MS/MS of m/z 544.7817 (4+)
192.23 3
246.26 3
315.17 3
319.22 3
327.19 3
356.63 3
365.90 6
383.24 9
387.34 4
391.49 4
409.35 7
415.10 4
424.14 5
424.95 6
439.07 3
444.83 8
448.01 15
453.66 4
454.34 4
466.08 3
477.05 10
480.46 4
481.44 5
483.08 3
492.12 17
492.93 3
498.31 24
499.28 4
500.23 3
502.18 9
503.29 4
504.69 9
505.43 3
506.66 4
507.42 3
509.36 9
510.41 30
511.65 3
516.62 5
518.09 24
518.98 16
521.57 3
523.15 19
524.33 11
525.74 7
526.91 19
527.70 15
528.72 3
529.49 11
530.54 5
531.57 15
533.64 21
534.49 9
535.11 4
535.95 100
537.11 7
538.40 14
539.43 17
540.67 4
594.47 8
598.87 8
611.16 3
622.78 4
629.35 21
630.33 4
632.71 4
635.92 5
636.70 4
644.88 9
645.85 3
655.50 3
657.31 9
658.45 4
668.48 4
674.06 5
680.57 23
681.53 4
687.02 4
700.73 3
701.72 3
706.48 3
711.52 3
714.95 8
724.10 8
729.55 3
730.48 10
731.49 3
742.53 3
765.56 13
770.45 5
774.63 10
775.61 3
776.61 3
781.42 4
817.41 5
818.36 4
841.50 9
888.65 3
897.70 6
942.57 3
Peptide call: RPSQRSKYLATASTMDHAR (confidence 0.99)
Modified residues: none
Monoisotopic mass: 2175.0967 Da
Precursor mass error: +0.4 ppm
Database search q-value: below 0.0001
Taxon: Mus musculus
Observed mass: 2175.098 Da
Fragment matches: 498.31 [y4] | 518.09 [y14^3] | 680.57 [b12^2] | 629.35 [y5] | 765.56 [b14-18^2] | 774.63 [b14^2] | 730.48 [y6] | 383.24 [y3] | 644.88 [b11^2] | 444.83 [y8^2] | 817.41 [y7] | 630.33 [y5 M+1] | 499.28 [y4 M+1] | 246.26 [y2] | 731.49 [y6 M+1]

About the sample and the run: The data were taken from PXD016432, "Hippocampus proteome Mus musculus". Source organism: Mus musculus. Proteolytic enzyme: trypsin. Fragmentation by CID; spectra measured on Orbitrap Fusion ETD. Fragment tolerance: 0.5 m/z.